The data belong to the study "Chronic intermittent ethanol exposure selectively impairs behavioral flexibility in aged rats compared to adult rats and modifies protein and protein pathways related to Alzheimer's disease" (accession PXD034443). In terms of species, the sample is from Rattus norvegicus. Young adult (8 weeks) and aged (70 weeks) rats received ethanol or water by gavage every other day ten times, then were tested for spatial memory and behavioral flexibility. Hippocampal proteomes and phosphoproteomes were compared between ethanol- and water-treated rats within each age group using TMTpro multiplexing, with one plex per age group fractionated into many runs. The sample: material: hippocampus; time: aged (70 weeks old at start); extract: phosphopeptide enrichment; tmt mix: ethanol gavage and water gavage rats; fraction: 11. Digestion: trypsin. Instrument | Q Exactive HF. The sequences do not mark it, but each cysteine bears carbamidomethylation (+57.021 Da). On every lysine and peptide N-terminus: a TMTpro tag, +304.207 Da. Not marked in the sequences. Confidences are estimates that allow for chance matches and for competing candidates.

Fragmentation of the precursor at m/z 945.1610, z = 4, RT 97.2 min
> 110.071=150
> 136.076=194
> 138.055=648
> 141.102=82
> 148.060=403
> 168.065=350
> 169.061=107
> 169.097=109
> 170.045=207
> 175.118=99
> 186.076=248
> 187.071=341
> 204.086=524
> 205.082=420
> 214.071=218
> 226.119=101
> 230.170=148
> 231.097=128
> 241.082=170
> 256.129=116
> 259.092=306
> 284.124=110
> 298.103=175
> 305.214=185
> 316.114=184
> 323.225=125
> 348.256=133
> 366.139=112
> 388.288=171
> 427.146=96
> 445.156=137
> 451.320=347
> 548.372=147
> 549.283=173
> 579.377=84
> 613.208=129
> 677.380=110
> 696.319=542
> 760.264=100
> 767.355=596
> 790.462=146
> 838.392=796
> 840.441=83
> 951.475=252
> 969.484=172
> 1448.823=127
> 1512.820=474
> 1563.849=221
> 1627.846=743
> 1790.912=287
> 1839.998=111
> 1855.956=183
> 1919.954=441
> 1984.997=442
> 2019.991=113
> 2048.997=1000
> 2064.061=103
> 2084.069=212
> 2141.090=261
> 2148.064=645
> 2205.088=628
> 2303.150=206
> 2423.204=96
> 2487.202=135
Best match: EDM(+15.99)AALEKDYEEVGVDS(+79.97)VEGEGEEEGEE (0.90)
PTMs: oxidation on M3 and phosphorylation on S17
Chemical formula: C141[13C]14H240N31[15N]4O69PS
Theoretical neutral mass: 3776.6156 Da
Precursor mass error: -0.2 ppm
Share of listed intensity explained: 62%
Bond coverage: 13 of 27
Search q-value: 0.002
Fragment ions:
| m/z | ion |
|---|---|
| 148.060 | y1 |
| 549.283 | b2 |
| 696.319 | b3 |
| 767.355 | b4 |
| 838.392 | b5 |
| 951.475 | b6 |
| 1512.820 | b8 |
| 1627.846 | b9 |
| 1790.912 | b10 |
| 1919.954 | b11 |
| 2048.997 | b12 |
| 2148.064 | b13 |
| 2205.088 | b14 |
| 259.092 | y2-18 |
| 316.114 | y3-18 |
| 445.156 | y4-18 |
| 760.264 | y7-18 |
| 1448.823 | b8-64 |
| 1563.849 | b9-64 |
| 1855.956 | b11-64 |
| 1984.997 | b12-64 |
| 2084.069 | b13-64 |
| 2141.090 | b14-64 |
| 169.061 | internal-EG-18 |
| 187.071 | internal-EG |
| 677.380 | internal-EKD |
| 790.462 | internal-LEKD |
| 840.441 | internal-EKDY |
| 136.076 | imm. Y |
| 305.214 | whole tag |